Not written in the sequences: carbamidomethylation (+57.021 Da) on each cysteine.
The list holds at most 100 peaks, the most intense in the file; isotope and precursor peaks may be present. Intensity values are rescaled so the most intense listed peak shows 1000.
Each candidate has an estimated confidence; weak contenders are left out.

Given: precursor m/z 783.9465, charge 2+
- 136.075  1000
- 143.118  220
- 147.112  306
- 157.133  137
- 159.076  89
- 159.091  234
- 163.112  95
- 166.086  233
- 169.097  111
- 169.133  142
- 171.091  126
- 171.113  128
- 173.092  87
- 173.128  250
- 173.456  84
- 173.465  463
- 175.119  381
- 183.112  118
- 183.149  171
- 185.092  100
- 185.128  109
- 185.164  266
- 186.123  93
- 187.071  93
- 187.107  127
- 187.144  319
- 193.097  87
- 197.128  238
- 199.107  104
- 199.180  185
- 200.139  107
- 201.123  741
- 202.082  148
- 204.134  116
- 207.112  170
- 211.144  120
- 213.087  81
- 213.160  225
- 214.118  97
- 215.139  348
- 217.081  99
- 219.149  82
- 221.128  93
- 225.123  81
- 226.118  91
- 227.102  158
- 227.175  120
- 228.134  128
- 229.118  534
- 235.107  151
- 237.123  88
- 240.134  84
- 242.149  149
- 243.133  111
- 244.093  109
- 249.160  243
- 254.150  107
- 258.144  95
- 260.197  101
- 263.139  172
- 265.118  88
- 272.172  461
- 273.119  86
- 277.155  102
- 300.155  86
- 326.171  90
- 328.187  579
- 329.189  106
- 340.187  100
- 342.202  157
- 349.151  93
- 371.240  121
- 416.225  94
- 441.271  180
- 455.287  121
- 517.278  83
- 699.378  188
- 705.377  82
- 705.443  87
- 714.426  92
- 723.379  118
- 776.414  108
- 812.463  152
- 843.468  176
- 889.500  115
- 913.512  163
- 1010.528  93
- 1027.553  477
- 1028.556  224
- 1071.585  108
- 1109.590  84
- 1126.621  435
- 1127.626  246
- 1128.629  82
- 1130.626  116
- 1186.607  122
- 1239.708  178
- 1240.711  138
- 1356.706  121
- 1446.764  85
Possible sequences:
  DIVIVNTLQEAVPR [0.99]
Modifications: none | Formula: C69H119N19O22 | Error: +0.5 ppm | Intensity explained: 33% | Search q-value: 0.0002 | Stretches of unproven order: D1-I2, Q9-A11
Peak identities: 201.123 a2, 328.187 b3, 229.118 b2, 1027.553 y9, 272.172 y2, 1126.621 y10, 175.119 y1, 1127.626 y10 M+1, 1028.556 y9 M+1, 699.378 y6, 441.271 b4, 1239.708 y11, 913.512 y8, 812.463 y7, 1240.711 y11 M+1, 371.240 y3, 329.189 b3 M+1, 1010.528 y9-NH3, 300.155 EAV internal, 1109.590 y10-NH3, 1128.629 y10 M+2

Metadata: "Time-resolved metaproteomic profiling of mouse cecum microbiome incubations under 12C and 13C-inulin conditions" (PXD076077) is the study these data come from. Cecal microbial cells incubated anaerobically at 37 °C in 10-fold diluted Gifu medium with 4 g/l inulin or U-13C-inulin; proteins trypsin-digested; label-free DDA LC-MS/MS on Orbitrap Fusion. Peptides were generated by digestion with trypsin. Note that the data were acquired on Orbitrap Fusion with HCD fragmentation.